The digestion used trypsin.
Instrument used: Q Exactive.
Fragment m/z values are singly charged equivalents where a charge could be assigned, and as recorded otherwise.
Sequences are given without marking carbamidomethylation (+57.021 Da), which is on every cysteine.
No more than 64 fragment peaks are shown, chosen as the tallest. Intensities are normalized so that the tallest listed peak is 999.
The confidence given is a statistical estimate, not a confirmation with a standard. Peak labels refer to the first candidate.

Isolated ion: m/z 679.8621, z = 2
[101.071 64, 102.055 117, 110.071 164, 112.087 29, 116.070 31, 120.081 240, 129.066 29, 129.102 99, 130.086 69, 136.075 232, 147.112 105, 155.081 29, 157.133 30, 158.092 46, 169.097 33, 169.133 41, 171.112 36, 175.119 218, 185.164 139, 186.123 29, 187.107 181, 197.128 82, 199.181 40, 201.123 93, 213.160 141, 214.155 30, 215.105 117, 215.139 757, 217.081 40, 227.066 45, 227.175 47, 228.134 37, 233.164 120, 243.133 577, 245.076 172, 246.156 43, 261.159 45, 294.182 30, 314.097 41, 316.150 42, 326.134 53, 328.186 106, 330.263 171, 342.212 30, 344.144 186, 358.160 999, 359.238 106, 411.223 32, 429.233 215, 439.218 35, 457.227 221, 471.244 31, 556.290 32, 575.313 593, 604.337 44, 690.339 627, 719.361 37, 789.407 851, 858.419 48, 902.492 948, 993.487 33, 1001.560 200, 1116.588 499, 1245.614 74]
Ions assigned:
  175.119 y1 +R
  246.156 y2 +A
  359.238 y3 +L
  575.313 y5 +SE
  690.339 y6 +D
  789.407 y7 +V
  902.492 y8 +L
  1001.560 y9 +V
  1116.588 y10 +D
  243.133 b2 +IE
  358.160 b3 +D
  457.227 b4 +V
  158.092 y1-NH3
  342.212 y3-NH3
  439.218 b4-H2O
  215.139 a2
  429.233 a4
  185.164 int(VL-CO)
  213.160 int(VL)
  217.081 int(SE)
  227.066 int(ED-H2O)
  245.076 int(ED)
  326.134 int(EDV-H2O)
  328.186 int(DVL)
  344.144 int(EDV)
  102.055 Imm-E
  112.087 Imm-R-NH3
Putative IDs: {"IEDVLVDSELAR": "firm, 99%"}
Error: +0.5 ppm; Backbone bonds with an ion: 9 of 11; Neutral mass: 1357.710 Da; Order not fixed by the main ion series: I1-E2, S8-E9